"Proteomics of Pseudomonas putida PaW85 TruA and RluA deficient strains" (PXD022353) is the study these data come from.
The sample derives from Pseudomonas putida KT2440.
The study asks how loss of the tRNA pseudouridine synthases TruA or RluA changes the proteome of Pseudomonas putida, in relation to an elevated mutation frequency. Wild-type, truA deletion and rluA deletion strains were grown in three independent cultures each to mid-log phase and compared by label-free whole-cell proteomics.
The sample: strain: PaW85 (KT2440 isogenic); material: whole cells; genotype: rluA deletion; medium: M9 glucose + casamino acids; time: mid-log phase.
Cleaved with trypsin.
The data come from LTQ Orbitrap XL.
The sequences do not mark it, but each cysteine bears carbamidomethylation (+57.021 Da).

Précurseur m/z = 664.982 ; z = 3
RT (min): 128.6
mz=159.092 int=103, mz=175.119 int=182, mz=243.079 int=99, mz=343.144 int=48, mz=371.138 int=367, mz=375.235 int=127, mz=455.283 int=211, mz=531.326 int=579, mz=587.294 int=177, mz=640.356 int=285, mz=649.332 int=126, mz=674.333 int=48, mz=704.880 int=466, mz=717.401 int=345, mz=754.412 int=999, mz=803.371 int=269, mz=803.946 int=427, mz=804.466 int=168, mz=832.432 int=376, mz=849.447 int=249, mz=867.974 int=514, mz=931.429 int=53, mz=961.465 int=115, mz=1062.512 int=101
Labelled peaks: 175.119 (y1 +R), 375.235 (y3 +TV), 531.326 (y5 +GV), 717.401 (y6 +W), 832.432 (y7 +D), 961.465 (y8 +E), 1062.512 (y9 +T), 587.294 (b5), 674.333 (b6 +S), 803.371 (b7 +E), 931.429 (b8 +Q), 159.092 (imm(W))
Assignment: LRDAMSEQTEDWGVTVR
Certainty: fairly confident, 90%
Theoretical neutral mass: 1991.9371 Da; Source protein: SPFH domain/Band 7 family protein (PP_4834, Q88DJ1); Location: 141-157; Neutral mass: 1991.924 Da; Order not shown by the fragments: L1-M5, G13-V14, T15-V16